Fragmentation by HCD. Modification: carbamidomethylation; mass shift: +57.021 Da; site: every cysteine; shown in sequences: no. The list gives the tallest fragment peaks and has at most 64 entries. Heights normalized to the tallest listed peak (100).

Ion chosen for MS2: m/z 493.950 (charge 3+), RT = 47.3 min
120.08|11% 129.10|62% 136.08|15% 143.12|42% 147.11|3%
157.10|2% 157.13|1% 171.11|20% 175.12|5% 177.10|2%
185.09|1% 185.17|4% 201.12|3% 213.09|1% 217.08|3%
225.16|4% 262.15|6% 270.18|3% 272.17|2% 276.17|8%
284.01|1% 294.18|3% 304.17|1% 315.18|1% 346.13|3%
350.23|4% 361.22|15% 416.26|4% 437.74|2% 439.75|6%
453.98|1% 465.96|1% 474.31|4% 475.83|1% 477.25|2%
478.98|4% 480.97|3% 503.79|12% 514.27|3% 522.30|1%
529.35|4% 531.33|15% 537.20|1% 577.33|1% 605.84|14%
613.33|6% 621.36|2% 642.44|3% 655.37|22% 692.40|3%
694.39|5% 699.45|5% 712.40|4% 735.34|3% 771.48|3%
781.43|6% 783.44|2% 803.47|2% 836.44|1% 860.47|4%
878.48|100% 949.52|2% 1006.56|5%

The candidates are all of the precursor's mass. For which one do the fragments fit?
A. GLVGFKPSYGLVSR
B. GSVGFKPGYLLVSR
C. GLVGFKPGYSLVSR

Answer: A
The counts of b and y ions that match are 16 for A, 4 for B and 14 for C.

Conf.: 90%
Marked peaks: 175.12 is y1+; 262.15 is y2+; 361.22 is y3+; 474.31 is y4+; 531.33 is y5+; 694.39 is y6+; 781.43 is y7+; 878.48 is y8+; 439.75 is y8++; 503.79 is y9++; 577.33 is y10++; 605.84 is y11++; 655.37 is y12++; 171.11 is b2+; 270.18 is b3+; 949.52 is b9+; 860.47 is y8-H2O+; 143.12 is a2+; 129.10 is VG-CO internal; 157.10 is VG internal; 185.09 is PS internal; 276.17 is FK internal; 304.17 is VGF internal; 120.08 is F immonium; 136.08 is Y immonium